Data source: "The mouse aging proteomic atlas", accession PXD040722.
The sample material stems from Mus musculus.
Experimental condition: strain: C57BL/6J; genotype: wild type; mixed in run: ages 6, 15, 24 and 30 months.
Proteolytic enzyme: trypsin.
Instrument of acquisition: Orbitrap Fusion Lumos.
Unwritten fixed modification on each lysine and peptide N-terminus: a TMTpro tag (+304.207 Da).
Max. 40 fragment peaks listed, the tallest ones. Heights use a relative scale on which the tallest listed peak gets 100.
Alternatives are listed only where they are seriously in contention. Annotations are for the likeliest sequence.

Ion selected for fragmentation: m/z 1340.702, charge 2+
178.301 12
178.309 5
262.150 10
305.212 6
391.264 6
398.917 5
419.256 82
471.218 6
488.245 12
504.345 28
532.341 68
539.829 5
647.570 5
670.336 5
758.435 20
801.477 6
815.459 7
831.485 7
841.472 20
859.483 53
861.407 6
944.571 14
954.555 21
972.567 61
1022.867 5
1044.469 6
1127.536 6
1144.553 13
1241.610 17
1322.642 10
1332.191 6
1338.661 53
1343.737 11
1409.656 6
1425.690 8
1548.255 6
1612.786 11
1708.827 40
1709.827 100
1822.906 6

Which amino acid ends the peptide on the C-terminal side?
Arginine [R].

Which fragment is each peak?
419.256 = b1, 532.341 = b2, 972.567 = b6, 1338.661 = y14, 859.483 = b5, 1708.827 = y17, 504.345 = a2, 954.555 = b6-H2O, 841.472 = b5-H2O, 758.435 = b4, 1241.610 = y13, 944.571 = a6, 1144.553 = y12, 488.245 = y4, 262.150 = y2, 1425.690 = y15, 831.485 = a5, 1332.191 = p-NH3(2+), 391.264 = a1, 471.218 = y4-NH3, 1127.536 = y12-NH3, 861.407 = y9, 305.212 = whole tag

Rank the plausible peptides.
NLPETIPWSPPPSVGASGTPESR - firm

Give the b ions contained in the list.
b1, b2, b4, b5 and b6.